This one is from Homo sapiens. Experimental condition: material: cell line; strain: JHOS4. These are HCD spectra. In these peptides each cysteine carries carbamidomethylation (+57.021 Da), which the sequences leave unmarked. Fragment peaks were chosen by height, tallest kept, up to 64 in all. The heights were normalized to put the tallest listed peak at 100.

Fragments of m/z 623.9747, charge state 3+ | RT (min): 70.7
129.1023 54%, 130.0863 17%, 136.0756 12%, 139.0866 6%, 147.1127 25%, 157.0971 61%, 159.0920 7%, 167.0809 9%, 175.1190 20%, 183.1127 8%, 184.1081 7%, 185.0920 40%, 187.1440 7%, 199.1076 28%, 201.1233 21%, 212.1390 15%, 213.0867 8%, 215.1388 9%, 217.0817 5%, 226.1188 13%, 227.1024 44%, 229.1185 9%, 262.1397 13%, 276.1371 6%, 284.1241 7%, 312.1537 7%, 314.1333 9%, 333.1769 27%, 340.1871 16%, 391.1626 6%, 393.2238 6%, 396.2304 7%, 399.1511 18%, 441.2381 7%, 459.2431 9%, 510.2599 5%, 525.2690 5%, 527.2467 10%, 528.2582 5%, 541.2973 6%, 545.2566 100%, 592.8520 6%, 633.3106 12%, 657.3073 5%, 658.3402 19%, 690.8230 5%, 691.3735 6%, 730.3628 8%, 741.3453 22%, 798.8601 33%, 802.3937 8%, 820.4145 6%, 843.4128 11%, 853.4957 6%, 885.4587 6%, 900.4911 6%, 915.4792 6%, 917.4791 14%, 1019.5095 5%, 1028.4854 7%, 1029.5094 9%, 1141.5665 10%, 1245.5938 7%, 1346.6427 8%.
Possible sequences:
* PSPELTSEENKIPDADK (confidence 99%)
Mods: none | Molecular formula: C79H128N20O32 | Share of listed intensity explained: 61% | Source protein: Heat shock protein 105 kDa (HSPH1, Q92598) | Residues: 556-572 | Precursor neutral mass: 1868.902 Da | Order not fixed by the main ion series: P1-S2, P3-E4, S7-K11, P13-D14
Interpreted peaks: 147.1127 (y1+), 262.1397 (y2+), 333.1769 (y3+), 545.2566 (y5+), 658.3402 (y6+), 1245.5938 (y11+), 1346.6427 (y12+), 730.3628 (y13++), 843.4128 (y15++), 185.0920 (b2+), 129.1023 (y1-H2O+), 130.0863 (y1-NH3+), 527.2467 (y5-H2O+), 167.0809 (b2-H2O+), 157.0971 (a2+), 187.1440 (int. LT-CO), 199.1076 (int. PE-CO), 213.0867 (int. PD), 215.1388 (int. LT), 217.0817 (int. SE), 227.1024 (int. PE), 284.1241 (int. PDA), 314.1333 (int. SPE), 340.1871 (int. PEL), 399.1511 (int. PDAD), 657.3073 (int. PELTSE)